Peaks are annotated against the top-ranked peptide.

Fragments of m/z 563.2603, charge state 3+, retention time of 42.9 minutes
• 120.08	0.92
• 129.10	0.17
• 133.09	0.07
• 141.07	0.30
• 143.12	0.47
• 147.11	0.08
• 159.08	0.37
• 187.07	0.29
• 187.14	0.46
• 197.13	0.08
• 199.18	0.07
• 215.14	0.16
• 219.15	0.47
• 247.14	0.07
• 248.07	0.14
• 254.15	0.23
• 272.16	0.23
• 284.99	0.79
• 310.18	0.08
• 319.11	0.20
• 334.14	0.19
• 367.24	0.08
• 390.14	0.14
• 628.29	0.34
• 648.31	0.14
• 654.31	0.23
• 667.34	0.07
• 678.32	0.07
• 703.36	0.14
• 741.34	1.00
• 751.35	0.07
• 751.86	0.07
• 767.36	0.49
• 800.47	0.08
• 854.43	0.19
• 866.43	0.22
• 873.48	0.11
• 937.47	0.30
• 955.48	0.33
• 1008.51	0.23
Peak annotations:
147.11	y1
767.36	y6
866.43	y7
937.47	y8
1008.51	y9
628.29	y11(2+)
751.35	y13(2+)
187.07	b2
334.14	b3
129.10	y1-H2O
703.36	y6-CH4SO
159.08	a2
319.11	int SC(+57.02)A
390.14	int SC(+57.02)AA
120.08	imm F
751.86	y13(2+) iso1
Proposed sequence: GEFVSC(+57.02)AAVSEEM(+15.99)KK - 0.99
Modified residues: carbamidomethylation on C6 and oxidation on M13 | Error: -0.1 ppm | Bonds covered: 8 of 14 | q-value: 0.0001 | Precursor neutral mass: 1686.759 Da

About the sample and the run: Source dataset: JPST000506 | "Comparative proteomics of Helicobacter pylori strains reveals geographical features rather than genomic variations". Proteolytic enzyme: trypsin.